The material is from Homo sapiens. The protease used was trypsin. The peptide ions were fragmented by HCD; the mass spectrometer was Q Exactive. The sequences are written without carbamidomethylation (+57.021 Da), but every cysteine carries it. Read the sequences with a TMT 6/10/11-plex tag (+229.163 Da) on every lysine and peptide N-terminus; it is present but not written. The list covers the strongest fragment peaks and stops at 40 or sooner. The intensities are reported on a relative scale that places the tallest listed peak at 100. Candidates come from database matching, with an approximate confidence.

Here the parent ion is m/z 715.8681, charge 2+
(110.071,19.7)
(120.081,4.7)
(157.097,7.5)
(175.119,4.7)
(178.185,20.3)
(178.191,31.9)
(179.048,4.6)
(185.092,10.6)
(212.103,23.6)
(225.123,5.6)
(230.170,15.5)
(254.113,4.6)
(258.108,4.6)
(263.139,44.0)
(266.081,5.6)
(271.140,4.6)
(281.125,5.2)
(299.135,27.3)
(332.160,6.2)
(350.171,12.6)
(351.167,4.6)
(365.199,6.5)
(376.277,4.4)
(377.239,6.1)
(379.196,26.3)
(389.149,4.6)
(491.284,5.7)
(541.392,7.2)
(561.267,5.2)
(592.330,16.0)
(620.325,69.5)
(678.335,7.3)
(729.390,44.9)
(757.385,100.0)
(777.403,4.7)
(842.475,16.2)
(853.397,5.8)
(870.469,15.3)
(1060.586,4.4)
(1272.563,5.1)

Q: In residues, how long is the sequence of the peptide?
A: Residues: 11.

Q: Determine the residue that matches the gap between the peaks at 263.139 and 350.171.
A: Spacing 87.032 -> serine (S), residue mass 87.032.

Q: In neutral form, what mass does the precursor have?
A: Multiplying (m/z − 1.00728) by 2 gives a neutral mass of 1429.722 Da.

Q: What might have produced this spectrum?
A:
#1 FGGEHIPNSPF: 99%

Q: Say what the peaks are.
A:
- 110.071: immonium H
- 120.081: immonium F
- 157.097: internal-SP-CO
- 185.092: internal-SP
- 212.103: internal-PN
- 230.170: intact tag
- 263.139: y2
- 281.125: internal-PNS-H2O
- 299.135: internal-PNS
- 332.160: y3-H2O
- 350.171: y3
- 377.239: b1
- 379.196: b5²⁺
- 491.284: b3
- 561.267: y5
- 592.330: a4
- 620.325: b4
- 729.390: a5
- 757.385: b5
- 842.475: a6
- 870.469: b6

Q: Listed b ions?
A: b1, b3, b4, b5 and b6.

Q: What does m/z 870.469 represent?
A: For m/z 870.469, the assignment is b6: the first 6 residues (FGGEHI), charge 1+.